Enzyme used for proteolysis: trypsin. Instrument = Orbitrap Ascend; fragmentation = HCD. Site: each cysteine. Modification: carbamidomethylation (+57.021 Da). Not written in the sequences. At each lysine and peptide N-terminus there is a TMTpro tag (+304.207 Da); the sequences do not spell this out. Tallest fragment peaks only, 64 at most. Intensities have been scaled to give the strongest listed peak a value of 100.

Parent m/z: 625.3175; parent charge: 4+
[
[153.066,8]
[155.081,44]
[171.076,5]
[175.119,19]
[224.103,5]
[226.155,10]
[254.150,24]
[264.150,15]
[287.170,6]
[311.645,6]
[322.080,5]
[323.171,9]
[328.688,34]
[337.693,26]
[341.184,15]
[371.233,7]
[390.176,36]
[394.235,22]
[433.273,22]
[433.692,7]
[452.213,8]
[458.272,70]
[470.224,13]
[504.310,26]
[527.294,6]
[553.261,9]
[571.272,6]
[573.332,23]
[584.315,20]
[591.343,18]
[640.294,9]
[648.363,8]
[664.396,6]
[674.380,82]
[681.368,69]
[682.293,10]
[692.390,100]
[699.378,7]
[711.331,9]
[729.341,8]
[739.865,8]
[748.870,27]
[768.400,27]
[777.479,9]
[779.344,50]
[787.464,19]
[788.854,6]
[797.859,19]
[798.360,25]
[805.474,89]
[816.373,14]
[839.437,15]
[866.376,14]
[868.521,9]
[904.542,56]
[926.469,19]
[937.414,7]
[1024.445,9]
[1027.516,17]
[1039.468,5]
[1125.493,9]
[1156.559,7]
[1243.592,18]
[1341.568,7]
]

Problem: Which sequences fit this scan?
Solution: GAASTLVPGVSETSASPGS(+79.97)PSVR
Est. probability: 0.99

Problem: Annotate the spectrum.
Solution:
- 155.08: int(PG)
- 175.12: y1
- 254.15: int(VPG)
- 264.15: y5-H3PO4^2
- 322.08: int(PGS(+79.97))
- 341.18: y7-H3PO4^2
- 390.18: y7^2
- 433.27: b2
- 433.69: y8^2
- 458.27: y4
- 470.22: int(PGVSE)
- 504.31: b3
- 527.29: y5-H3PO4
- 571.27: int(PGVSET)
- 573.33: b4-H2O
- 584.32: y6-H3PO4
- 591.34: b4
- 664.40: a5
- 674.38: b5-H2O
- 681.37: y7-H3PO4
- 682.29: y6
- 692.39: b5
- 748.87: y16-H3PO4^2
- 768.40: y8-H3PO4
- 777.48: a6
- 779.34: y7
- 787.46: b6-H2O
- 788.85: y16-H2O^2
- 797.86: y16^2
- 798.36: y16^2 iso1
- 805.47: b6
- 839.44: y9-H3PO4
- 866.38: y8
- 904.54: b7
- 926.47: y10-H3PO4
- 937.41: y9
- 1024.45: y10
- 1027.52: y11-H3PO4
- 1125.49: y11
- 1156.56: y12-H3PO4
- 1243.59: y13-H3PO4
- 1341.57: y13

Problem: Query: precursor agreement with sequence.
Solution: Error in ppm: +0.9 (calculated m/z 625.3169).

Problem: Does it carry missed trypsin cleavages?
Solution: Zero missed sites.